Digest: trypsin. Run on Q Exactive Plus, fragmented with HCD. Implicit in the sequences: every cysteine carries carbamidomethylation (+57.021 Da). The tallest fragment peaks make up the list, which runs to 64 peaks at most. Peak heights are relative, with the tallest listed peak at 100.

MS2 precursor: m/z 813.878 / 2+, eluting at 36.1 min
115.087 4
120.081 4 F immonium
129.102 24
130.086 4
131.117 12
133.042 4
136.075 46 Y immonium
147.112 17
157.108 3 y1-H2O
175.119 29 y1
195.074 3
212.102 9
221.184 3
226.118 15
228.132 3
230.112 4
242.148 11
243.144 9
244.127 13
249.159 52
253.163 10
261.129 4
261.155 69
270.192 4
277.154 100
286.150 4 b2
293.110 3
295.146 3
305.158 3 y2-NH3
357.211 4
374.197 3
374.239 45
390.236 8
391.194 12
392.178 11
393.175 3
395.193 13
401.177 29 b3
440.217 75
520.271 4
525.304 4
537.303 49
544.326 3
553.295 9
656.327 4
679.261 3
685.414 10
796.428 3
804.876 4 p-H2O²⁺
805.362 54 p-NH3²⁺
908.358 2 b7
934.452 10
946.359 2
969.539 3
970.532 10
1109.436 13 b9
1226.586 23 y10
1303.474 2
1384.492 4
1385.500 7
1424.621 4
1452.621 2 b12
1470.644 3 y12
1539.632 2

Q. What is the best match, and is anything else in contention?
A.
- REDYESQSNPVFR - almost certain, 98%

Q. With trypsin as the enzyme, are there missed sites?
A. 1 missed: after R1.

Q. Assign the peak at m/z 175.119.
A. The signal at m/z 175.119 is annotated y1: the last residue (R), charge 1+.

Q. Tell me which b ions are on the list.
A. b2, b3, b7, b9 and b12.

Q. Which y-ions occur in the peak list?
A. y1, y10 and y12.